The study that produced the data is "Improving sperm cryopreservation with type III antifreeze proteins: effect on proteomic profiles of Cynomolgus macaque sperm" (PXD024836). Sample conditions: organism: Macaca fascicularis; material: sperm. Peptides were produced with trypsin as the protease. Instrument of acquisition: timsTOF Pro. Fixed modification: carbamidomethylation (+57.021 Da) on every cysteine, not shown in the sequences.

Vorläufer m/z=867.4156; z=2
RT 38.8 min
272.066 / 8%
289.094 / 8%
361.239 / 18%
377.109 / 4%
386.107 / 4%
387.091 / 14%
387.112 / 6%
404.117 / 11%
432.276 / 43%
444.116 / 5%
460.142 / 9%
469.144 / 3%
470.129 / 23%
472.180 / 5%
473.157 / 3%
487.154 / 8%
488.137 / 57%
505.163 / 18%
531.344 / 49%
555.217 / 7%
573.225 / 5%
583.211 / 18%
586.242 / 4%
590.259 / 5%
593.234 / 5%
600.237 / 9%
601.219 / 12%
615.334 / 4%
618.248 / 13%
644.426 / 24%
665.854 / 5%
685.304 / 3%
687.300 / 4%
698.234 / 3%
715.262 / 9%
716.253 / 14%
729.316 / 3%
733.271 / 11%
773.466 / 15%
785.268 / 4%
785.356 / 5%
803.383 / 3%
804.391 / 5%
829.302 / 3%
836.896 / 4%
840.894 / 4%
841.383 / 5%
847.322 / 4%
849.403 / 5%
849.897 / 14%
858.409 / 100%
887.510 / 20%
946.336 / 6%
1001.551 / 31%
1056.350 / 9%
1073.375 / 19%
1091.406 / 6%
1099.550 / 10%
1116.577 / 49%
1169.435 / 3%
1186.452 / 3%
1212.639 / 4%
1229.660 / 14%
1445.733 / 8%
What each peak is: 361.239 y3 +TIK, 432.276 y4 +A, 531.344 y5 +V, 644.426 y6 +I, 773.466 y7 +E, 887.510 y8 +N, 1001.551 y9 +N, 1116.577 y10 +D, 1229.660 y11 +L, 615.334 y11^2, 665.854 y12^2 +T, 1445.733 y13 +D, 803.383 y14^2 +C, 289.094 b2 +QC, 404.117 b3 +D, 505.163 b4 +T, 618.248 b5 +L, 733.271 b6 +D, 847.322 b7 +N, 1099.550 y10-17, 1212.639 y11-17, 272.066 b2-17, 386.107 b3-18, 387.091 b3-17, 487.154 b4-18, 488.137 b4-17, 600.237 b5-18, 601.219 b5-17, 715.262 b6-18, 716.253 b6-17, 829.302 b7-18, 1073.375 b9-17, 1186.452 b10-17, 858.409 parent-18^2, 377.109 CDT internal, 473.157 DNNE internal
Top candidate: QCDTLDNNEIVATIK (confidence 99%)
PTMs: only the fixed ones
Elemental formula: C71H120N20O28S
Monoisotopic mass: 1732.8302 Da
Mass error: -7.8 ppm
Intensity explained: 78%
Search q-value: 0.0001
Precursor neutral mass: 1732.817 Da
Peptide ends: one end was not made by the enzyme